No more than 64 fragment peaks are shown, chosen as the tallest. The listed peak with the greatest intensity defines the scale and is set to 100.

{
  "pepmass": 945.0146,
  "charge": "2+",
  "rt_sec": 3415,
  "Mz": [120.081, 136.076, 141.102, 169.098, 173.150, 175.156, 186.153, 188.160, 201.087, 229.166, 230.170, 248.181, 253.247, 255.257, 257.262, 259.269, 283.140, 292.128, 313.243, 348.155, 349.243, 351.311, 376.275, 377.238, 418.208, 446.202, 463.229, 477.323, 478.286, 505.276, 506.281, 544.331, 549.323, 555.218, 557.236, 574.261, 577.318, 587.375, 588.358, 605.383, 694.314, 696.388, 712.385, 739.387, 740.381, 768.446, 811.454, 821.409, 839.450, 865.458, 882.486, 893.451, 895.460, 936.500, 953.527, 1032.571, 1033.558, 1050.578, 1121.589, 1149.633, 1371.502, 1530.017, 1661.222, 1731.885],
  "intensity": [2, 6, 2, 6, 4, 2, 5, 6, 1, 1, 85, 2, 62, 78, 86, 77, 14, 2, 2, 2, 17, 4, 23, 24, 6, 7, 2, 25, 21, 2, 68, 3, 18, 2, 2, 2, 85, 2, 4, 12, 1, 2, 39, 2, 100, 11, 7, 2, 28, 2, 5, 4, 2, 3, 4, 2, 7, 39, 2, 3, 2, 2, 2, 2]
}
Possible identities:
1. (tmt)-FEAYVPANYQTK(tmt) (prob. 99%)
Modifications: a TMT 6/10/11-plex tag on the N-terminus and a TMT 6/10/11-plex tag on K12 | Calculated mass: 1888.0136 Da | Precursor mass error: +0.5 ppm | Share of listed intensity explained: 64% | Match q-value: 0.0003 | From protein: Low-temperature-induced 65 kDa protein (KIW84_012911, A0A9D5BIT4) | Residues: 149-160 | Neutral mass: 1888.015 Da
Fragment ions:
740.381,b(4)
577.318,b(3)
230.170,whole tag
506.281,b(2)
712.385,a(4)
1050.578,y(7)
839.450,b(5)
477.323,y(2)
377.238,b(1)
376.275,y(1)
478.286,a(2)
549.323,a(3)
349.243,a(1)
283.140,internal-PAN
605.383,y(3)
768.446,y(4)
811.454,a(5)
1033.558,y(7)-NH3
446.202,internal-PANY
136.076,immonium Y
169.098,internal-PA
882.486,y(5)
953.527,y(6)
588.358,y(3)-NH3
936.500,b(6)
1121.589,b(8)
865.458,y(5)-NH3
1032.571,y(7)-H2O
141.102,internal-PA-CO
587.375,y(3)-H2O
292.128,internal-YQ
574.261,internal-PANYQ
120.081,immonium F
201.087,internal-EA

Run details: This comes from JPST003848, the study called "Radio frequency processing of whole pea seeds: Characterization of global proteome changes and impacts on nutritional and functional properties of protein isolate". Sampled organism(s): Lathyrus oleraceus subsp. oleraceus. The proteins had been digested by trypsin. The mass spectrometer used for acquisition was Q Exactive.